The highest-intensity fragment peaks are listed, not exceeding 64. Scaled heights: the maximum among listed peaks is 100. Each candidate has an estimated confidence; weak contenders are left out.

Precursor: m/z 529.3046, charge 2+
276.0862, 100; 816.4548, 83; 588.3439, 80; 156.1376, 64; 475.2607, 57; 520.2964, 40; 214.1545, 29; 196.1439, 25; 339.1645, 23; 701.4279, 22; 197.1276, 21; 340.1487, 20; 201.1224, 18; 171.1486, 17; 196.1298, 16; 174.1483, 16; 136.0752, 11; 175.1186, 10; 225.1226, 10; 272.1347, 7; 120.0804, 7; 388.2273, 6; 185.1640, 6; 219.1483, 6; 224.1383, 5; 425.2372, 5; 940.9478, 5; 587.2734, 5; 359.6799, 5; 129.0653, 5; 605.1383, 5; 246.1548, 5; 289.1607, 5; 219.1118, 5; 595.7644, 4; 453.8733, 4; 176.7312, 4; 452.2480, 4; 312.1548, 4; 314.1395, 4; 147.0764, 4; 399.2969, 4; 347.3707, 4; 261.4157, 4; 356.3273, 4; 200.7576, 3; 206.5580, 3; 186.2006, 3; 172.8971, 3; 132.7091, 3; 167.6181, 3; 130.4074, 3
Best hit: QLDILSVNR
Confidence: confident, 99%
Modified residues: none | Molecular formula: C45H80N14O15 | Calculated mass: 1056.5928 Da | Mass error: +1.8 ppm | Share of listed intensity explained: 52% | Cleavages seen: 7 of 8 | Order not fixed by the main ion series: Q1-L2
Annotation: 175.12: y(1), 201.12: LS internal, 214.15: a(2), 224.14: b(2)-H2O, 225.12: b(2)-NH3, 272.13: y(2)-NH3, 289.16: y(2), 339.16: b(3)-H2O, 340.15: b(3)-NH3, 388.23: y(3), 452.25: b(4)-H2O, 475.26: y(4), 520.30: prec-H2O^2, 588.34: y(5), 701.43: y(6), 816.45: y(7)

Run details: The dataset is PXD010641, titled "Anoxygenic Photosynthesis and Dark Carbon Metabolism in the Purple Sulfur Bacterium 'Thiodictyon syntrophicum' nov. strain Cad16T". The origin of the sample is Candidatus Thiodictyon syntrophicum str. Cad16. Experimental condition: strain: Cad16T; genome: GCA_002813775.1; material: cells from in situ dialysis bag culture; medium: autotrophic Pfennig's medium II; setting: Lake Cadagno chemocline, in situ. The digesting enzyme was trypsin. Measured on Q Exactive (HCD).